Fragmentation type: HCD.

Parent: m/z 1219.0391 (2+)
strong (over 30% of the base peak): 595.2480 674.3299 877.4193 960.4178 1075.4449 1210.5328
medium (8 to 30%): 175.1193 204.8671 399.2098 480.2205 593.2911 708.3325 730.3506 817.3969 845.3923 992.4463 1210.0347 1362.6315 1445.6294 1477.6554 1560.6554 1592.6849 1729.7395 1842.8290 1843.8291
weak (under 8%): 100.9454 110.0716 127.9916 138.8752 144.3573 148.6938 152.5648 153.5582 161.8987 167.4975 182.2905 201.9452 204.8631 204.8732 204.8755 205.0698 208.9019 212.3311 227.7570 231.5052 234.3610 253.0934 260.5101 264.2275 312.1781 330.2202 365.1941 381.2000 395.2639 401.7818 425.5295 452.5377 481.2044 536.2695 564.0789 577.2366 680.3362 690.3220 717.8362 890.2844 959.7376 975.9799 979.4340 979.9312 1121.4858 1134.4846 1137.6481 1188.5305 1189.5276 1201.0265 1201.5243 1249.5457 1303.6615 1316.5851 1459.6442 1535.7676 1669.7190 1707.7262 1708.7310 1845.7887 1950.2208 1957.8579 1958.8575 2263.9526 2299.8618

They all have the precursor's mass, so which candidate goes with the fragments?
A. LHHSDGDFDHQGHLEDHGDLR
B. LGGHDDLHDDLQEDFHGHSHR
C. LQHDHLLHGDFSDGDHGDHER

Answer: B
Matched b and y ion counts: 2 for A, 29 for B and 1 for C.

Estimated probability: 99%
What each peak is: 175.12 (y1), 312.18 (y2), 399.21 (y3), 536.27 (y4), 593.29 (y5), 730.35 (y6), 877.42 (y7), 992.45 (y8), 1121.49 (y9), 1249.55 (y10), 1362.63 (y11), 1477.66 (y12), 1592.68 (y13), 1729.74 (y14), 1842.83 (y15), 1957.86 (y16), 979.43 (y16++), 365.19 (b4), 480.22 (b5), 595.25 (b6), 708.33 (b7), 845.39 (b8), 960.42 (b9), 1075.44 (b10), 1188.53 (b11), 1316.59 (b12), 1445.63 (b13), 1560.66 (b14), 1707.73 (b15), 381.20 (y3-H2O), 1459.64 (y12-H2O), 577.24 (b6-H2O), 690.32 (b7-H2O), 680.34 (a7), 817.40 (a8), 1210.03 (prec-H2O++), 1210.53 (prec-NH3++), 253.09 (internal HD), 481.20 (internal HDDL), 110.07 (immonium H), 979.93 (y16++ 13C), 1189.53 (b11 13C), 1843.83 (y15 13C), 1958.86 (y16 13C)